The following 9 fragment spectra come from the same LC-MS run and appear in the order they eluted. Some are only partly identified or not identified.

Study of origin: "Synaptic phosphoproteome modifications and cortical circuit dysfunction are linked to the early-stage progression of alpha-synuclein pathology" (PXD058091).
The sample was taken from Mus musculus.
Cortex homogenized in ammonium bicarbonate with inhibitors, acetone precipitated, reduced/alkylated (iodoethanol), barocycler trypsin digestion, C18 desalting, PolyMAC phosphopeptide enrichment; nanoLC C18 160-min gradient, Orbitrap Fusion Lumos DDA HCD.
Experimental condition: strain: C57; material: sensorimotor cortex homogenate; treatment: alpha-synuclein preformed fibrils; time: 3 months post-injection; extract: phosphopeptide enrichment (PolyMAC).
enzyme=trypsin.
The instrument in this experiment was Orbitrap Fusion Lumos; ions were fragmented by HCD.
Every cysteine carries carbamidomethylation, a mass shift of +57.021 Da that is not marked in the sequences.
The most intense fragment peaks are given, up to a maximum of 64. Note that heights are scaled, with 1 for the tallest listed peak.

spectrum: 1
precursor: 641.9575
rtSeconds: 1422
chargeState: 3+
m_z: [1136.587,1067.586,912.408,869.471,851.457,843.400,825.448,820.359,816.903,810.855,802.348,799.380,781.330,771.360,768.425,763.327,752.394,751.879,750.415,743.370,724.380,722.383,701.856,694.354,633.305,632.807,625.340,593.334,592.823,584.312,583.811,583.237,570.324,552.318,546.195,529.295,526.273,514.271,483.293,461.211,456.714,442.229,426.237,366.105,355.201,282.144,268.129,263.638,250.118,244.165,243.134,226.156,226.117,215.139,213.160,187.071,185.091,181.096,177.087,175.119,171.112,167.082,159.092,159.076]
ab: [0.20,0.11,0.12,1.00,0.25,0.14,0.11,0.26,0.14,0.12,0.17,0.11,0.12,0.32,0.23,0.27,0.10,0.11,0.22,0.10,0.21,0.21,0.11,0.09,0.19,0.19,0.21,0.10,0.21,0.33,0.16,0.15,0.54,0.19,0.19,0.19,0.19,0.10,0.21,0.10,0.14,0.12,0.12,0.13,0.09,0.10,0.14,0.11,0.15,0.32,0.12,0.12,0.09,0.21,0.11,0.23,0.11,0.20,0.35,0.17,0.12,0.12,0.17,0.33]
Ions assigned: 177.087: y2, 226.156: b2, 483.293: b5, 570.324: b6, 768.425: b8, 869.471: b9, 159.076: y2-H2O, 552.318: b6-H2O, 750.415: b8-H2O, 851.457: b9-H2O, 426.237: b9-H2O(2+), 1136.587: b12-H3PO4, 355.201: int PASV, 366.105: int PTS(ph), 442.229: int PASVS
Proposed sequence: KPASVSPTTPTS(ph)PTEGEAS - 0.80; or KPASVSPTTPTSPT(ph)EGEAS - 0.05
Localization is not certain.

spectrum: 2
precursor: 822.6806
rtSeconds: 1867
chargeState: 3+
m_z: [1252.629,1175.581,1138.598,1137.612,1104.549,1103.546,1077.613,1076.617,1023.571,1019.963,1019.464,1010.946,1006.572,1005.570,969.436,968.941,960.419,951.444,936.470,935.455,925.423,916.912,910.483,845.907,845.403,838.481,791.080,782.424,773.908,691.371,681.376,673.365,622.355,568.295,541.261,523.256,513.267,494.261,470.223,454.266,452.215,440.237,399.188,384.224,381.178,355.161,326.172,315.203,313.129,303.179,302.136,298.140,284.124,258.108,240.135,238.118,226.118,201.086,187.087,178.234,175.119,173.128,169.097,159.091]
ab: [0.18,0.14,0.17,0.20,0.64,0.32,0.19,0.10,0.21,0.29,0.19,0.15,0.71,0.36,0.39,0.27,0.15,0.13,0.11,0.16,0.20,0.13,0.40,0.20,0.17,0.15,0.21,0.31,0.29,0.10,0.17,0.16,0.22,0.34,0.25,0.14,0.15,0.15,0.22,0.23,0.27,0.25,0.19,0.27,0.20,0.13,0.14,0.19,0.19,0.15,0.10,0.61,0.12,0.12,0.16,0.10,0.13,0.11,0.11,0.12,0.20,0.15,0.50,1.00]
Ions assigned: 175.119: y1, 303.179: y2, 440.237: y3, 568.295: y4, 681.376: y5, 782.424: y6, 910.483: y7, 1023.571: y8, 1137.612: y9, 1252.629: y10, 1005.570: y8-H2O, 845.403: y15-H3PO4(2+), 925.423: y16-H3PO4(2+), 968.941: y17-H3PO4(2+), 1019.464: y18-H3PO4(2+), 313.129: b3-H2O, 159.091: immonium W, 845.907: y15-H3PO4(2+) iso1, 969.436: y17-H3PO4(2+) iso1, 1019.963: y18-H3PO4(2+) iso1
Proposed sequence: GSWTSCSSGS(ph)HDNIQTIQHQR - 0.35; or GSWTSCS(ph)SGSHDNIQTIQHQR - 0.35; or GSWTSCSS(ph)GSHDNIQTIQHQR - 0.30
Localization is not certain.

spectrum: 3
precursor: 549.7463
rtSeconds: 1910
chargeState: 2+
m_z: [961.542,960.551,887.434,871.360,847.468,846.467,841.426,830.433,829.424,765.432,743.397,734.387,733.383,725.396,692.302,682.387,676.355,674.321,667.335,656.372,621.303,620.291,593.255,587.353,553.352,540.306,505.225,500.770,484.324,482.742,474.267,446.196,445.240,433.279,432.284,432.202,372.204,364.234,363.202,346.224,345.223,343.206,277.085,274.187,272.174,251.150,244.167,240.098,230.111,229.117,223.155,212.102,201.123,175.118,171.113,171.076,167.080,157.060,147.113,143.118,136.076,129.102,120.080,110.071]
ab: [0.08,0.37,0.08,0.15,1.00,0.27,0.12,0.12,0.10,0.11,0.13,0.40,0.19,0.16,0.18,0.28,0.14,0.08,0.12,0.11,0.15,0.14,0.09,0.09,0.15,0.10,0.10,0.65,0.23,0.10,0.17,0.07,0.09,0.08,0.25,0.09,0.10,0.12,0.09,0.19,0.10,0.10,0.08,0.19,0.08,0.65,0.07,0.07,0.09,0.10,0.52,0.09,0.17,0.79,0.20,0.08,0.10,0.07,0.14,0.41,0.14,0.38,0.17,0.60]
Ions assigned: 175.118: y1, 274.187: y2, 345.223: y3, 474.267: y4, 587.353: y5, 171.076: b2, 656.372: y6-H3PO4, 743.397: y7-H3PO4, 372.204: y7-H3PO4(2+), 830.433: y8-H3PO4, 240.098: b3-H2O, 230.111: a3
Proposed sequence: (ac)-AGSSS(ph)LEAVR - 0.90; or (ac)-AGSS(ph)SLEAVR - 0.10
Localization is not certain.
Calculated mass: 1097.4754 Da
Order not shown by the fragments: A1-G2, S3-S5

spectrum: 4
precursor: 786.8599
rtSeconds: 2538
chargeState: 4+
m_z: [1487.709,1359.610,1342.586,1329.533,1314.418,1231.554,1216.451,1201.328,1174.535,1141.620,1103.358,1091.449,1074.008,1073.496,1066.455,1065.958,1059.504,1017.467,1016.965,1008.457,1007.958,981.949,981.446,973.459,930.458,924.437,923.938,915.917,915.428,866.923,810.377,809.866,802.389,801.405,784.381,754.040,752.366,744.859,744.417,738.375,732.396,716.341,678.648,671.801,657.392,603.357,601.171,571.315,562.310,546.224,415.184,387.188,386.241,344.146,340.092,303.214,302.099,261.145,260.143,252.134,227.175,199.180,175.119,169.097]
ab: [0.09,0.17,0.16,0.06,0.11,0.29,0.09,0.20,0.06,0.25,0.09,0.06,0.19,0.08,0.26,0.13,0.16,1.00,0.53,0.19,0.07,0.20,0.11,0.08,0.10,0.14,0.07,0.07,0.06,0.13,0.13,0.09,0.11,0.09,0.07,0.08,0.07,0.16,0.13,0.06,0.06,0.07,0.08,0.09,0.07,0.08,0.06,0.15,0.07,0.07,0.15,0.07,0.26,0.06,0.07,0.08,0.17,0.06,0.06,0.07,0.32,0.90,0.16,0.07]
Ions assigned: 386.241: y4, 657.392: y7, 744.417: y8, 1141.620: y12, 571.315: y12(2+), 340.092: b3, 562.310: y12-H2O(2+), 1091.449: b11-H3PO4, 546.224: b11-H3PO4(2+)
Proposed sequence: S(ph)ATPATDGRAT(ph)PATEESTVPATQSSALPAAK - 0.20; or SAT(ph)PATDGRAT(ph)PATEESTVPATQSSALPAAK - 0.20; or S(ph)ATPAT(ph)DGRATPATEESTVPATQSSALPAAK - 0.05; or SAT(ph)PAT(ph)DGRATPATEESTVPATQSSALPAAK - 0.05
Localization is not certain.

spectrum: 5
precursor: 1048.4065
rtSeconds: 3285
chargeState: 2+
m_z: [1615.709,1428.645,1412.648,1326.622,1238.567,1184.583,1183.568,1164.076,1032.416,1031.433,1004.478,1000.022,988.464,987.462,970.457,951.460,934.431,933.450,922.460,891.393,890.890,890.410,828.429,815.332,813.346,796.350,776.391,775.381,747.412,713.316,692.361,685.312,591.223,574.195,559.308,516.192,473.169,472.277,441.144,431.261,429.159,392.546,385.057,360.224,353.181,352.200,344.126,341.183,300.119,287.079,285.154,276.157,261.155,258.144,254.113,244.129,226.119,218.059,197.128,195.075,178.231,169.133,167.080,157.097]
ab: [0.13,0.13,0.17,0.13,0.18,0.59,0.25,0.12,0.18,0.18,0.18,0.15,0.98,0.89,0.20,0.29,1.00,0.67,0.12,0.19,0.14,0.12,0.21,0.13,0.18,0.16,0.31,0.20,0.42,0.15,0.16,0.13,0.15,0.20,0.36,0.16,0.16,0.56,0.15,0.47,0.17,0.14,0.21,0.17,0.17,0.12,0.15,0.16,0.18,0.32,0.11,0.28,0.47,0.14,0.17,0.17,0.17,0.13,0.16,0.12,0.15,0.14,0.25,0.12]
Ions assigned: 261.155: y2, 360.224: y3, 431.261: y4, 1238.567: y11, 1412.648: y13, 218.059: b2, 385.057: b3, 244.129: y2-NH3, 890.890: y17-H3PO4(2+), 287.079: b3-H3PO4, 891.393: y17-H3PO4(2+) iso1
Proposed sequence: CGS(ph)PSDSSTSEMMEVAVNK - 0.90
Calculated mass: 2094.7945 Da
Order not shown by the fragments: C1-G2, P4-D6, T9-V15, N18-K19

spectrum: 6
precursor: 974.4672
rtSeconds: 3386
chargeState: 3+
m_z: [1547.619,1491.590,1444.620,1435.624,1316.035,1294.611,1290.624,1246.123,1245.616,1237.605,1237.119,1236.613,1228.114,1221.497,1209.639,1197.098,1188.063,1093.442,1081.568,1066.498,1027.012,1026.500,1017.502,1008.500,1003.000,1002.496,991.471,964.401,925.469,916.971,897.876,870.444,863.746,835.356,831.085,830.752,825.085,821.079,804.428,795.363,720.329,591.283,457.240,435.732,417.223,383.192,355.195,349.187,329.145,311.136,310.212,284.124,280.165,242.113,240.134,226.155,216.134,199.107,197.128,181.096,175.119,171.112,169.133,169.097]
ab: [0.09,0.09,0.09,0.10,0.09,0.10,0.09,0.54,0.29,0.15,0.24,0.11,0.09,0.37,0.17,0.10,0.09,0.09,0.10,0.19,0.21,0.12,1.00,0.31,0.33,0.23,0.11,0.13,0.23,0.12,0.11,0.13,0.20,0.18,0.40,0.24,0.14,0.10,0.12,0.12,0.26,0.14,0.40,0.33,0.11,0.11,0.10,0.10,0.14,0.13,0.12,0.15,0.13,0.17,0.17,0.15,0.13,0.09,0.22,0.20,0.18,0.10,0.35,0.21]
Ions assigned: 175.119: y1, 417.223: y3, 870.444: y7, 435.732: y7(2+), 1066.498: y18(2+), 1294.611: y23(2+), 171.112: b2, 1026.500: y9-H3PO4, 925.469: y16-H3PO4(2+), 1017.502: y18-H3PO4(2+), 1081.568: y19-H3PO4(2+), 1197.098: y22-H3PO4(2+), 1245.616: y23-H3PO4(2+), 242.113: int PGS, 329.145: int PGSS, 457.240: int PGSSK, 1246.123: y23-H3PO4(2+) iso1
Proposed sequence: GLYPGSSKPSPIYISSYSS(ph)PAREQNR - 0.75; or GLYPGSSKPSPIYISSYS(ph)SPAREQNR - 0.05
Localization is not certain.

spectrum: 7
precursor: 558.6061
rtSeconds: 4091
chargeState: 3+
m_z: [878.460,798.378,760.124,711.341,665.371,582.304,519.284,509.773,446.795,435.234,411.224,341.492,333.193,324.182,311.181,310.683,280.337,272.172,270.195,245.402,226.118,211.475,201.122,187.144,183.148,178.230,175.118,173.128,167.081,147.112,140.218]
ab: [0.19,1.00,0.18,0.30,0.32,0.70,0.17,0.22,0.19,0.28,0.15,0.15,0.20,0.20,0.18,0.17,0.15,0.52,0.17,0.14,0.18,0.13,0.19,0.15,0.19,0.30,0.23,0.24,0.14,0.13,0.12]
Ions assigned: 175.118: y1, 272.172: y2, 435.234: y3, 582.304: y4, 711.341: y5, 798.378: y6, 270.195: b2, 665.371: b6-H3PO4, 333.193: b6-H3PO4(2+), 173.128: int LS-CO, 201.122: int LS, 226.118: int PQ
Proposed sequence: RIPQS(ph)TLSEFYPR - 0.75; or RIPQST(ph)LSEFYPR - 0.25
Localization is not certain.

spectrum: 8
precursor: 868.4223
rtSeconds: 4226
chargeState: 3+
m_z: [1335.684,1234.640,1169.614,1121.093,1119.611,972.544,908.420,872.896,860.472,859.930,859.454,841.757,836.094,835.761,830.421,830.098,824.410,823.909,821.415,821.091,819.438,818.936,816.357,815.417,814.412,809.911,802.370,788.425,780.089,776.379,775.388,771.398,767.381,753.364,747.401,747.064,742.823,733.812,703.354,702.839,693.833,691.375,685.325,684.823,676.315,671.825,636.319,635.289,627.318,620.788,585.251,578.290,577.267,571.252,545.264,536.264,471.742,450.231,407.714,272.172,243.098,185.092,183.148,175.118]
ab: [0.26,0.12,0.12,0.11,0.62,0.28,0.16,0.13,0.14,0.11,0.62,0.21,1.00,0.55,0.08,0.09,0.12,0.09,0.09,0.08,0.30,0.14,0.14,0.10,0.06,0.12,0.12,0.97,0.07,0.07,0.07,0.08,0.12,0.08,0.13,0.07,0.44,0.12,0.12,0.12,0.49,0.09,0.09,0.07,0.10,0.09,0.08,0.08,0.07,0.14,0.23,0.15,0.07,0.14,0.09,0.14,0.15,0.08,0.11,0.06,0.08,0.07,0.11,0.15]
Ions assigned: 175.118: y1, 450.231: y4, 578.290: y5, 691.375: y6, 788.425: y7, 859.454: y8, 972.544: y9, 1119.611: y10, 1234.640: y11, 1335.684: y12, 585.251: b9(2+), 742.823: b12(2+), 816.357: b13(2+), 872.896: b14(2+), 908.420: b15(2+), 771.398: y7-NH3, 185.092: b2-H2O, 814.412: b7-H3PO4, 407.714: b7-H3PO4(2+), 471.742: b8-H3PO4(2+), 536.264: b9-H3PO4(2+), 636.319: b11-H3PO4(2+), 693.833: b12-H3PO4(2+), 733.812: b12-H2O(2+), 823.909: b14-H3PO4(2+), 835.761: precursor-H3PO4(3+), 824.410: b14-H3PO4(2+) iso1, 836.094: precursor-H3PO4(3+) iso1
Proposed sequence: TTETRRS(ph)QEVTDFLAPLQTSSR - 0.45; or T(ph)TETRRSQEVTDFLAPLQTSSR - 0.25; or TT(ph)ETRRSQEVTDFLAPLQTSSR - 0.20; or TTET(ph)RRSQEVTDFLAPLQTSSR - 0.10
Localization is not certain.

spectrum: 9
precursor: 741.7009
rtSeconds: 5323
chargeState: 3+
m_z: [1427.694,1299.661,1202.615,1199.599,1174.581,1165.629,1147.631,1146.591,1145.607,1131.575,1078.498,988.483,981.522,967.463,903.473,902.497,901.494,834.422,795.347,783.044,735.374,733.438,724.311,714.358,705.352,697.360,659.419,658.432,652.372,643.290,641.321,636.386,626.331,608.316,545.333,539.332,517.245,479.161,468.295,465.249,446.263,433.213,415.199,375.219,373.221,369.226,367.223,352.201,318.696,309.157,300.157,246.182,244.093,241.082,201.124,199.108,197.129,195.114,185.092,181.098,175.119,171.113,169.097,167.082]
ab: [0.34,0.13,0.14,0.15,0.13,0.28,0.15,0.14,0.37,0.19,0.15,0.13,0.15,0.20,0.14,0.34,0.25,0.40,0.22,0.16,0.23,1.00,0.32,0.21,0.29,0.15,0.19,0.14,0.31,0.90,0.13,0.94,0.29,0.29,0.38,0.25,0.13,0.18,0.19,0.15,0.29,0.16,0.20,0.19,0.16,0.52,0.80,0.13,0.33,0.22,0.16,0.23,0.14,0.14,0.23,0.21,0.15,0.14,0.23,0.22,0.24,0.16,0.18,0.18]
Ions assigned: 175.119: y1, 373.221: y3, 724.311: y6, 795.347: y7, 1078.498: y9, 199.108: b2, 652.372: b7, 1145.607: b12, 626.331: y6-H3PO4, 697.360: y7-H3PO4, 181.098: b2-H2O, 171.113: a2
Proposed sequence: TPVLPSGPPIADPWAPSS(ph)PTR - 0.65; or TPVLPSGPPIADPWAPS(ph)SPTR - 0.25
Localization is not certain.